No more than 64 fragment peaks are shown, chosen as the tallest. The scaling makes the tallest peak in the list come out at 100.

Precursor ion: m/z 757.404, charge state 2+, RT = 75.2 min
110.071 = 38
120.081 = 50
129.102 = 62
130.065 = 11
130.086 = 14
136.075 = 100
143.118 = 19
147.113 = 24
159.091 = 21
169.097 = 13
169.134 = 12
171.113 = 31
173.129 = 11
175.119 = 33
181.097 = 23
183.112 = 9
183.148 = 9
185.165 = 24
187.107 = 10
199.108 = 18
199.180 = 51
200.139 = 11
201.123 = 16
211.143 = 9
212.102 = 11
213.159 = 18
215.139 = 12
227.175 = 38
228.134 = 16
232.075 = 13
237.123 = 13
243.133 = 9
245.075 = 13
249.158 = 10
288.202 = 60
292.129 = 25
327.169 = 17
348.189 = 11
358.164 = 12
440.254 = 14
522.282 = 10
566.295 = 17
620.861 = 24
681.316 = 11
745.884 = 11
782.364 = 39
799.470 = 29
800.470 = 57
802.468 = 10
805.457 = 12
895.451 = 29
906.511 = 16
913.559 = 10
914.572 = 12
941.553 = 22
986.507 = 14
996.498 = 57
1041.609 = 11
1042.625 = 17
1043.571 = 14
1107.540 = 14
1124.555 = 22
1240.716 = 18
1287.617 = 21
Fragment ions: imm(Y) = 136.08 | y1 = 175.12 | a2 = 199.18 | b2 = 227.18 | y2 = 288.20 | y4 = 566.30 | y5 = 681.32 | y6 = 782.36 | y7 = 895.45 | y8 = 996.50 | y9 = 1124.56 | y10 = 1287.62
Likeliest peptide: LLYQTLTDYDIR [90%]
Modified residues: none
Chemical formula: C69H108N16O22
Calculated monoisotopic mass: 1512.7824 Da
Bonds covered: 9 of 11
Neutral mass: 1512.793 Da

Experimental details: The biological source of the sample is Nasonia vitripennis. Digest: trypsin. MS instrument: Q Exactive HF.